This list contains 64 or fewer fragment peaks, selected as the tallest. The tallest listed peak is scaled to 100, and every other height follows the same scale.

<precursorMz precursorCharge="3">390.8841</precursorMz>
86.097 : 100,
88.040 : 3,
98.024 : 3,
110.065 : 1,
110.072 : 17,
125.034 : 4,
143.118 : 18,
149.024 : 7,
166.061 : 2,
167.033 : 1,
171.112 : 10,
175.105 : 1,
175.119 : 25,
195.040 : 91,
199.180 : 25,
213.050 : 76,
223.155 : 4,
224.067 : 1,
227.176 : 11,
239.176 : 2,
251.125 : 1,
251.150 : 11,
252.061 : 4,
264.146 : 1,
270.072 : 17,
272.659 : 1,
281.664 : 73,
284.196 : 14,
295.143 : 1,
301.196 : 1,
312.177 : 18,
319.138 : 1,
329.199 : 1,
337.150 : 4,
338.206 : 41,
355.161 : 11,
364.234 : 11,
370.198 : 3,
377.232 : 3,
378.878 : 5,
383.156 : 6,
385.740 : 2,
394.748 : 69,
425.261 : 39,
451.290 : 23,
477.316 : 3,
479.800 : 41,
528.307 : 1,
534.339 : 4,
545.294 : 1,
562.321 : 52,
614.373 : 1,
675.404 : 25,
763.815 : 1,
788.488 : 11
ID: DN(-nh3)GILLHIHR (prob. 0.75)
Neutral mass: 1169.630 Da
Explained peaks: y1 +R (175.119), y2 +H (312.177), y3 +I (425.261), y4 +H (562.321), y4(2+) (281.664), y5 +L (675.404), y5(2+) (338.206), y6 +L (788.488), y6(2+) (394.748), y7(2+) +I (451.290), y7(3+) (301.196), y8(2+) +G (479.800), y9(2+) +N(-nh3) (528.307), b2 +DN(-nh3) (213.050), b3 +G (270.072), b4 +I (383.156), y4-NH3 (545.294), b2-H2O (195.040), b3-H2O (252.061), a1 (88.040), a4 (355.161), int(GI-CO) (143.118), int(GI) (171.112), int(IL-CO) (199.180), int(LH-CO) (223.155), int(IL) (227.176), int(LH) (251.150), int(GIL) (284.196), int(LLH) (364.234), int(ILLH) (477.316), immonium L/I (86.097), immonium H (110.072)

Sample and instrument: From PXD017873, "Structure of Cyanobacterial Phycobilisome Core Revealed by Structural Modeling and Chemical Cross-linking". The sample under study is from Synechocystis sp. PCC 6803 substr. GT-S. The peptides come from proteins digested with trypsin. MS instrument: Q Exactive HF.